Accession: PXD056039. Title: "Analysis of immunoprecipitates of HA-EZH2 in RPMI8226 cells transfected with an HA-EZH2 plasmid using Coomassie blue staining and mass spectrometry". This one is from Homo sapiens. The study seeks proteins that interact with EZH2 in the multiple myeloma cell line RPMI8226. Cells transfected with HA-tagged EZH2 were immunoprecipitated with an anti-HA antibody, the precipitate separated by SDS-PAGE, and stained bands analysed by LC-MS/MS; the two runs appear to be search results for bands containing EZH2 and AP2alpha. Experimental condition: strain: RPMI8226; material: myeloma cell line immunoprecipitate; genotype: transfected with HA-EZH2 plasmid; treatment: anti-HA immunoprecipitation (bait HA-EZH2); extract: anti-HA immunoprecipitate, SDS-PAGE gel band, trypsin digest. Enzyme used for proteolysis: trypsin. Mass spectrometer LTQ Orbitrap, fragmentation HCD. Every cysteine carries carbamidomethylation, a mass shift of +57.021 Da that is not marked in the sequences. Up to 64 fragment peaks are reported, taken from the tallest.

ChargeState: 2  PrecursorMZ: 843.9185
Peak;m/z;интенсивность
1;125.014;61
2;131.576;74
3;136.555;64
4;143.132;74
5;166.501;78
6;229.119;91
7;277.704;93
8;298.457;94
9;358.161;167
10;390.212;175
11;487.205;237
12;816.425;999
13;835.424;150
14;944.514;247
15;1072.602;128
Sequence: (+27.99)-SIEEQQKPLTDSQR [0.35]; else S(+27.99)IEEQQKPLTDSQR [0.05]; else something unlisted [0.60]
What each peak is for the first candidate:
390.21  y3
816.43  y7
944.51  y8
229.12  b2
358.16  b3
487.21  b4